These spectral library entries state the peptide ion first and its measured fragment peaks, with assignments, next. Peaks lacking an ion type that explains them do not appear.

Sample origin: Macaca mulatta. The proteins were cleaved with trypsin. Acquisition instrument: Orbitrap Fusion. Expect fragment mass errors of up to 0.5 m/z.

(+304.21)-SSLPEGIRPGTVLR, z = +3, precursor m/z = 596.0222
```text
484.8 (100) y9++
590.0 (18) precursor-H2O+++
642.3 (32) y6
643.3 (7) y6 isotope
749.9 (19) b12++
806.4 (45) b13++
818.3 (70) b5
```
Probability: 0.98

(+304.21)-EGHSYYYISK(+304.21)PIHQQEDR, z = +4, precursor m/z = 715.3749
```text
439.7 (19) b5++
491.3 (9) b2
521.3 (42) b6++
602.8 (53) b7++
607.0 (90) y12+++
628.3 (10) b3
659.3 (14) b8++
675.3 (9) y5
727.9 (14) y9++
771.4 (38) y10++
812.3 (11) y6
827.9 (19) y11++
895.8 (49) b17+++
909.4 (36) y12++
918.9 (13) b10++
991.0 (26) y13++
1022.4 (100) y8
1023.4 (54) y8 isotope
1073.0 (10) y14++
```
Probability: 0.99

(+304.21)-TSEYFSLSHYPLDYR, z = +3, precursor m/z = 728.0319
```text
338.1 (43) y2
622.3 (5) b3
623.3 (3) b3 isotope
645.3 (4) y5-H2O
663.3 (25) y5
664.3 (11) y5 isotope
669.8 (10) b9-H2O++
678.8 (10) b9++
760.3 (27) b10++
785.4 (5) b4
826.3 (14) y6
827.3 (5) y6 isotope
922.9 (100) b13++
932.4 (4) b5
963.3 (6) y7
964.4 (3) y7 isotope
1004.5 (3) b14++
1019.4 (3) b6
1050.5 (6) y8
1051.4 (5) y8 isotope
1114.5 (3) b7-H2O
1132.5 (4) b7
1133.5 (2) b7 isotope
1201.5 (4) b8-H2O
1219.5 (8) b8
1220.6 (5) b8 isotope
```
Probability: 0.99

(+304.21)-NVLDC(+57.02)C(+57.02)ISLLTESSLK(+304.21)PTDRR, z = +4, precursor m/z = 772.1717
```text
331.2 (12) y2
419.2 (12) b1
518.3 (41) b2
519.3 (12) b2 isotope
631.4 (44) b3
632.3 (13) b3 isotope
682.4 (16) y9++
746.5 (100) b4
747.4 (41) b4 isotope
780.9 (51) y17+++
788.6 (13) b11-H2O++ or y11-H2O++
797.3 (31) b11++ or y11++
853.9 (41) y12++
857.1 (13) y19+++
906.5 (17) b5
910.4 (20) y13++
954.5 (70) y14++
1010.5 (17) y15++
1066.4 (17) b6
1091.0 (14) y16++
1171.0 (15) y17++
1378.7 (49) b19++
```
Probability: 0.99

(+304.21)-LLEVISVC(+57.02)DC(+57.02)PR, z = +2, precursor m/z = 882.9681
```text
418.3 (40) b1
432.2 (60) y3
660.4 (73) b3
707.1 (32) y5
759.4 (78) b4
872.5 (52) b5
873.4 (18) b5 isotope
873.9 (46) precursor-H2O++
893.3 (51) y7
959.5 (19) b6
1006.5 (37) y8
1040.6 (34) b7-H2O
1105.5 (43) y9
1106.4 (14) y9 isotope
1234.4 (51) y10
1333.7 (94) b9
1334.8 (30) b9 isotope
1347.6 (100) y11
1348.6 (44) y11 isotope
```
Probability: 0.99